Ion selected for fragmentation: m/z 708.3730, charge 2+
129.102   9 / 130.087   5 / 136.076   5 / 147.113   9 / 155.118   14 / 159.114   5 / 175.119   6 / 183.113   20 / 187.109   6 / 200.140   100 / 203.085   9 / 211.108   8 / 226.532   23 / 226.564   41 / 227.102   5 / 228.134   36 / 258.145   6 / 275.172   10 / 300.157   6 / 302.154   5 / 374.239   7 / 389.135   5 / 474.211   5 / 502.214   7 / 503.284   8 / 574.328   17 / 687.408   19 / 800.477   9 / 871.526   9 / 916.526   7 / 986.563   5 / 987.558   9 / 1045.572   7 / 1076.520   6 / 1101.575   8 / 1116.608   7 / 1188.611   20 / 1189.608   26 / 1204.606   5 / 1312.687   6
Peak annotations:
147.113  y1+ +K
275.172  y2+ +Q
374.239  y3+ +V
503.284  y4+ +E
574.328  y5+ +A
687.408  y6+ +L
800.477  y7+ +L
871.526  y8+ +A
986.563  y9+ +D
1101.575  y10+ +D
1188.611  y11+ +S
228.134  b2+ +NL
129.102  y1-H2O+
130.087  y1-NH3+
258.145  y2-NH3+
211.108  b2-NH3+
200.140  a2+
300.157  internal-DAL
1189.608  y11+ iso1
Best candidate: NLSDDALLAEVQK
P(correct): 0.99
Close rivals: n/a
Mods: none
Calculated mass: 1414.7304 Da
Error: +0.8 ppm
Explained intensity: 61%
Backbone bonds with an ion: 11 of 12
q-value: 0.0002
Residues whose order the peaks leave open: N1-L2

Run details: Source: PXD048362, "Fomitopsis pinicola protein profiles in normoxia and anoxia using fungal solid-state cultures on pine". Sample origin: Fomitopsis pinicola. Digested with trypsin. Instrument of acquisition: Orbitrap Exploris 480.